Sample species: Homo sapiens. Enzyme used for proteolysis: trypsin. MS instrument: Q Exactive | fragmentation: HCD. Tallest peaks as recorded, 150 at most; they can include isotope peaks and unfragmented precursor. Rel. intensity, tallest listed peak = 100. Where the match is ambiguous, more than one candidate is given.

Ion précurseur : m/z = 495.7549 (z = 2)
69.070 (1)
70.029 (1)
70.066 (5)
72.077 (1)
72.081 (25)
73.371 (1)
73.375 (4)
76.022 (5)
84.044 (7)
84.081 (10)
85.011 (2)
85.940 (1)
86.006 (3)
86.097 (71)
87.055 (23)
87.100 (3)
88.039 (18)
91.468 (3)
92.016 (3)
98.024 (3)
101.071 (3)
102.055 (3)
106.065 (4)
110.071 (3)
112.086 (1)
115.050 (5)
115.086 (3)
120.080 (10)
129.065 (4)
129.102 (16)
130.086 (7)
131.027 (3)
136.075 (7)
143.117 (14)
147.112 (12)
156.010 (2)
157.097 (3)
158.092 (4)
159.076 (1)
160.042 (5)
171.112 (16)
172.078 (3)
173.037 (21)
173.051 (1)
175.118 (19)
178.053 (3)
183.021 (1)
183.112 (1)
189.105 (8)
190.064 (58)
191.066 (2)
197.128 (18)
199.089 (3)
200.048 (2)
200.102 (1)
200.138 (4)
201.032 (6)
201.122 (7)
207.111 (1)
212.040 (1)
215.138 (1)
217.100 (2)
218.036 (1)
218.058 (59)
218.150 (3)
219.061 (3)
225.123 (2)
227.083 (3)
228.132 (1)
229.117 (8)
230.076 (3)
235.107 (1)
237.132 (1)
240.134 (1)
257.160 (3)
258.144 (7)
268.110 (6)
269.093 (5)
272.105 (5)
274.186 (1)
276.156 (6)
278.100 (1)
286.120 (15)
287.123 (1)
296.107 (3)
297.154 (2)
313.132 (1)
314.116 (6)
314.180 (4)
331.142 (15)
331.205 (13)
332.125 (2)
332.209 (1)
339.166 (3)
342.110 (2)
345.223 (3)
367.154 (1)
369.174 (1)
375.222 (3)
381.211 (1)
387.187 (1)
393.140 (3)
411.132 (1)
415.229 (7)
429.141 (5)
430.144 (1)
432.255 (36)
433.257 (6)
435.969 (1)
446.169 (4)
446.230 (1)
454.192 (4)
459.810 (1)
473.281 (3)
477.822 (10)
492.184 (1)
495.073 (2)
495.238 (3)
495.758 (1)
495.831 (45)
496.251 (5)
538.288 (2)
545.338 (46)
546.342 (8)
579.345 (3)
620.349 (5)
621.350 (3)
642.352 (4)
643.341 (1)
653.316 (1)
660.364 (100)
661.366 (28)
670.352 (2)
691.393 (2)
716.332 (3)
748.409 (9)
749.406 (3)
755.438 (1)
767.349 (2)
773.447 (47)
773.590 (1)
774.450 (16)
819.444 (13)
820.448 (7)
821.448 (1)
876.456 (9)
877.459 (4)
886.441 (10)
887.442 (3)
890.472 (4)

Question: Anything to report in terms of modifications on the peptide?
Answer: No modifications to list.

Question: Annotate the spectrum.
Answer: y1+ +R = 175.118; y2+ +V = 274.186; y3+ +G = 331.205; y4+ +T = 432.255; y5+ +I = 545.338; y6+ +D = 660.364; y7+ +I = 773.447; y8+ +C = 876.456; b2+ +NC = 218.058; b3+ +I = 331.142; b4+ +D = 446.169; y1-NH3+ = 158.092; y2-NH3+ = 257.160; y3-NH3+ = 314.180; y4-NH3+ = 415.229; y6-H2O+ = 642.352; y6-NH3+ = 643.341; y7-H2O+ = 755.438; b2-H2O+ = 200.048; b2-NH3+ = 201.032; b3-H2O+ = 313.132; b3-NH3+ = 314.116; b4-NH3+ = 429.141; a1+ = 87.055; a2+ = 190.064; int. GV-CO = 129.102; int. GV = 157.097; int. TG = 159.076; int. CI-CO = 189.105; int. IT-H2O = 197.128; int. ID-CO = 201.122; int. IT = 215.138; int. CI = 217.100; int. ID = 229.117; int. TGV-H2O = 240.134; int. TGV = 258.144; int. CID = 332.125; int. DITG = 387.187; immonium V = 72.081; immonium L/I = 86.097; immonium D = 88.039; immonium R-NH3 = 112.086; immonium L/I isotope = 87.100; a2+ isotope = 191.066; b2+ isotope = 219.061; y3+ isotope = 332.209; b4-NH3+ isotope = 430.144; y4+ isotope = 433.257; y5+ isotope = 546.342; y6+ isotope = 661.366; y7+ isotope = 774.450; y8+ isotope = 877.459

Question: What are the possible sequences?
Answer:
1. NCIDITGVR	0.99